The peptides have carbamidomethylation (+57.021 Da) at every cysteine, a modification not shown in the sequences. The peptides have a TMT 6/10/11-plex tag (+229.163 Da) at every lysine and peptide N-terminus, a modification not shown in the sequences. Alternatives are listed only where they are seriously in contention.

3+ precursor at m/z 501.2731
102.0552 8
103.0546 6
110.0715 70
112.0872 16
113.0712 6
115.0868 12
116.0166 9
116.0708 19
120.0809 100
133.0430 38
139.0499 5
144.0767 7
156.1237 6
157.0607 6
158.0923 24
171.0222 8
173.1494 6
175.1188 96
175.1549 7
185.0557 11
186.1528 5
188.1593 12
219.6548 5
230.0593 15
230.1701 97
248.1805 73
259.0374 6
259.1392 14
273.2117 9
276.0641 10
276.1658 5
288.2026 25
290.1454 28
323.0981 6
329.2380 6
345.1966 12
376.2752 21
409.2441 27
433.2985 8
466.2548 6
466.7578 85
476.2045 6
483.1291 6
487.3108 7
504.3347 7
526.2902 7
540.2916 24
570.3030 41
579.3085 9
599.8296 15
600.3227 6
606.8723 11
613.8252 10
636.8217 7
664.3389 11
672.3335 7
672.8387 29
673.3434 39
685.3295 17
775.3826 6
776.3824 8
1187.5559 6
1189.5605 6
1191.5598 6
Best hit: DKDDFFTR, probability 99%
Formula: C62[13C]8H106N14[15N]2O20; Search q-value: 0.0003; Organism: Bos taurus; Precursor neutral mass: 1500.797 Da; Order not shown by the fragments: K2-D3
Peak labels: y1 at 175.1188; y2 at 276.1658; y4 at 570.3030; y5 at 685.3295; y7++ at 579.3085; b1 at 345.1966; b3++ at 409.2441; b4++ at 466.7578; b5++ at 540.2916; b6++ at 613.8252; y1-NH3 at 158.0923; y2-NH3 at 259.1392; imm(R-NH3) at 112.0872; imm(F) at 120.0809; whole tag at 230.1701

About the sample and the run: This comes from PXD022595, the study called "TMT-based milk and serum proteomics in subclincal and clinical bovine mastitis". Material from Bos taurus was analysed. Experimental condition: material: serum. Cleaved with trypsin. The mass spectrometer was Q Exactive.